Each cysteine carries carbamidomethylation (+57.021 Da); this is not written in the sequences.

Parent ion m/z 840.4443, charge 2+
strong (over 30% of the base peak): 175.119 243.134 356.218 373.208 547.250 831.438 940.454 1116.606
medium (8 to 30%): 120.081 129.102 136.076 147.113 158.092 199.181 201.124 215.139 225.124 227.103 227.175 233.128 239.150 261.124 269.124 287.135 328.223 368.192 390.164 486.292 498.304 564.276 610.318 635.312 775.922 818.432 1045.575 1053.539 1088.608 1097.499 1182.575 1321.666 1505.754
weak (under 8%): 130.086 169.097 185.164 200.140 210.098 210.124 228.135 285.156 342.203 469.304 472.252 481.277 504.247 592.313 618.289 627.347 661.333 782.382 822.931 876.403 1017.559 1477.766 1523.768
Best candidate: ELVREITGFAPYER
Certainty: near certain, 99%
Chemical formula: C76H118N20O23
Mass error: +3.7 ppm
Matched intensity: 62%
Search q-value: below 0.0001
From protein: Large ribosomal subunit protein eL36 (rpl-36, P49181)
Position in protein: 44-57
Species: Caenorhabditis elegans
Order not shown by the fragments: T7-G8, P11-E13
Assignments:
175.12 y1
564.28 y4
635.31 y5
782.38 y6
940.45 y8
1053.54 y9
1182.58 y10
775.92 y13++
243.13 b2
342.20 b3
498.30 b4
627.35 b5
1045.58 b9
1116.61 b10
1505.75 b13
158.09 y1-NH3
287.14 y2-NH3
547.25 y4-NH3
618.29 y5-NH3
1321.67 y11-NH3
661.33 y11-NH3++
225.12 b2-H2O
481.28 b4-NH3
610.32 b5-NH3
215.14 a2
1088.61 a10
1477.77 a13
831.44 precursor-H2O++
169.10 int. AP
233.13 int. PY-CO
261.12 int. PY
390.16 int. PYE
120.08 F immonium
136.08 Y immonium

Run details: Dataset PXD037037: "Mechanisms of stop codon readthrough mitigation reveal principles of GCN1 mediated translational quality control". Species in the dataset: Caenorhabditis elegans and Homo sapiens. Digest: trypsin. The spectra come from Q Exactive HF, and fragmentation was by HCD.